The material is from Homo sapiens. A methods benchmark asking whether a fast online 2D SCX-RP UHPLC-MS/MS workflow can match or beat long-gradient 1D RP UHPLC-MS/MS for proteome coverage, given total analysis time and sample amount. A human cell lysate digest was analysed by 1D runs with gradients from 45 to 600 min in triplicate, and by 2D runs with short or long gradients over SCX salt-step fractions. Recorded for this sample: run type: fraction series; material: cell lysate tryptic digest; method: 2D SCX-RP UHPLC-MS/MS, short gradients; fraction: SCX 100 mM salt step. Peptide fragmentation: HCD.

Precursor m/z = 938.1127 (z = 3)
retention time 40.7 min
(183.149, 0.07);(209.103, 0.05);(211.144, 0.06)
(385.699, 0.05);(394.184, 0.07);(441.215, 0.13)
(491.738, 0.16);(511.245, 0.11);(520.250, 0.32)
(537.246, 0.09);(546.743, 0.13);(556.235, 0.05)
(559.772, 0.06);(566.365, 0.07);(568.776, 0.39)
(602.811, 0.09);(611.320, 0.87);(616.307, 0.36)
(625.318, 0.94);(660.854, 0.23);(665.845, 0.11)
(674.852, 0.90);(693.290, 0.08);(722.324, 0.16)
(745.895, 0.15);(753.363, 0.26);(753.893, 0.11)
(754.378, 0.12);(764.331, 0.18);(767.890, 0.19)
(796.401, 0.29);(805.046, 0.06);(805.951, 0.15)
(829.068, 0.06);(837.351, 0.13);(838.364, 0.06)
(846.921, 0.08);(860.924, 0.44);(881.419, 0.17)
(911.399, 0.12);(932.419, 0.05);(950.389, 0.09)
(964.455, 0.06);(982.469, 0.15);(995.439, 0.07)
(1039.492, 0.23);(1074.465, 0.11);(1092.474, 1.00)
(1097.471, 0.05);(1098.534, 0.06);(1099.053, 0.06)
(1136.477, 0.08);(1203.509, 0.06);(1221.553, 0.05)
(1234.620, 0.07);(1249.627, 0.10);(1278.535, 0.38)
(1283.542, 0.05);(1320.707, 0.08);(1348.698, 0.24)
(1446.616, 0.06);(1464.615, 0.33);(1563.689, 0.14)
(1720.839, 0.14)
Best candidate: SGTRVDHQTGPIVWGEPGTN(deam)GQHAFY
Match confidence: 98%
Runners-up: none close
Theoretical neutral mass: 2811.3001 Da | Error: +5.7 ppm | Backbone bonds with an ion: 14 of 25 | Source protein: Glucose-6-phosphate isomerase (GPI, P06744) | Position in protein: 367-392 | Taxon: Homo sapiens | Neutral mass: 2811.316 Da | Order not shown by the fragments: S1-D6, P17-T19, G21-Q22, H23-Y26
Interpreted peaks: y4 = 537.246, y6 = 722.324, y7 = 837.351, y10 = 1092.474, y10(2+) = 546.743, y12 = 1278.535, y13 = 1464.615, y14 = 1563.689, b6 = 616.307, b7 = 753.363, b8 = 881.419, b8(2+) = 441.215, b9 = 982.469, b9(2+) = 491.738, b10 = 1039.492, b10(2+) = 520.250, b11(2+) = 568.776, b12 = 1249.627, b12(2+) = 625.318, b13 = 1348.698, b13(2+) = 674.852, b14(2+) = 767.890, b15(2+) = 796.401, b16 = 1720.839, b16(2+) = 860.924, y10-18 = 1074.465, y11-18 = 1203.509, y13-18 = 1446.616, b9-18 = 964.455, b10-18(2+) = 511.245, b11-18(2+) = 559.772, b13-18(2+) = 665.845, a13 = 1320.707, internal PI-28 = 183.149, internal HA = 209.103, internal PI = 211.144, internal GQHA = 394.184, internal PGTN(deam)GQ = 556.235